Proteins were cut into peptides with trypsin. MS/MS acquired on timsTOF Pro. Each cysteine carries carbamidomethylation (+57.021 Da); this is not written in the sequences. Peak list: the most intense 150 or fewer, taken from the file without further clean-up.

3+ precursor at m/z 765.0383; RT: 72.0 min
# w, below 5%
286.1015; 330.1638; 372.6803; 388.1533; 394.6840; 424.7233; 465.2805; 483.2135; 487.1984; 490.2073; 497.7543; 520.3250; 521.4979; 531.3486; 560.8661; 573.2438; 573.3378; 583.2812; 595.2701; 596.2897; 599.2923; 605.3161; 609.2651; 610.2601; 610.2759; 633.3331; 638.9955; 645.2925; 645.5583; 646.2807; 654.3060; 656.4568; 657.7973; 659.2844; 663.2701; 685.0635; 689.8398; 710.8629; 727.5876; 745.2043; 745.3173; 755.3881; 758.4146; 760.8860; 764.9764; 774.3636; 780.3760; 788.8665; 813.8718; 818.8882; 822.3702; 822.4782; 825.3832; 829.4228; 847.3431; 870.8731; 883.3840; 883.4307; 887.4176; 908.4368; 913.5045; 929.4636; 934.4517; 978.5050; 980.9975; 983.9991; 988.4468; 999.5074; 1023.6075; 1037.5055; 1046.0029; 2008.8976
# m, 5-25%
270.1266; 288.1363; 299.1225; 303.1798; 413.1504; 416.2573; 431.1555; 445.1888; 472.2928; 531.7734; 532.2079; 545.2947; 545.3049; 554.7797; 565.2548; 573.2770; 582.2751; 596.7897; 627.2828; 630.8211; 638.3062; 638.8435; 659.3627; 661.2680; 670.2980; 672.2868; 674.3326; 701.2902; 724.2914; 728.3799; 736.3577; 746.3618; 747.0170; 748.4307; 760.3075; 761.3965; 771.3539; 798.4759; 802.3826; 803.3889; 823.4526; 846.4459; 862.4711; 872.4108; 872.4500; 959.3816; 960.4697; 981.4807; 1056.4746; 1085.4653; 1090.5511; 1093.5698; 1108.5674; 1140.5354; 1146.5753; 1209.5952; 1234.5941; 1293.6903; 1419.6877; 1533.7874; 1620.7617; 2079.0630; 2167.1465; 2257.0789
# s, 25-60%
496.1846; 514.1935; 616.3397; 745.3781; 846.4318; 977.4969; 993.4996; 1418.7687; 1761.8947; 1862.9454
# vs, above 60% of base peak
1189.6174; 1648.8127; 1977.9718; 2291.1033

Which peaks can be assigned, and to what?
303.1798 [y2 +QR], 416.2573 [y3 +L], 545.3049 [y4 +E], 616.3397 [y5 +A], 745.3781 [y6 +E], 846.4318 [y7 +T], 993.4996 [y8 +F], 1189.6174 [y10 +PV], 659.3627 [y11²⁺ +K], 1418.7687 [y12 +T], 1533.7874 [y13 +D], 1648.8127 [y14 +D], 1761.8947 [y15 +L], 1862.9454 [y16 +T], 1977.9718 [y17 +D], 431.1555 [b3 +EWD], 532.2079 [b4 +T], 645.2925 [b5 +L], 760.3075 [b6 +D], 872.4500 [y15-H2O²⁺], 413.1504 [b3-H2O], 514.1935 [b4-H2O], 627.2828 [b5-H2O], 288.1363 [a2], 330.1638 [int(DTL)], 445.1888 [int(DTLD)], 472.2928 [int(KPVF)]

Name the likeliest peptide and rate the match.
EWDTLDDTKPVFTEAELQR
Probability: 99%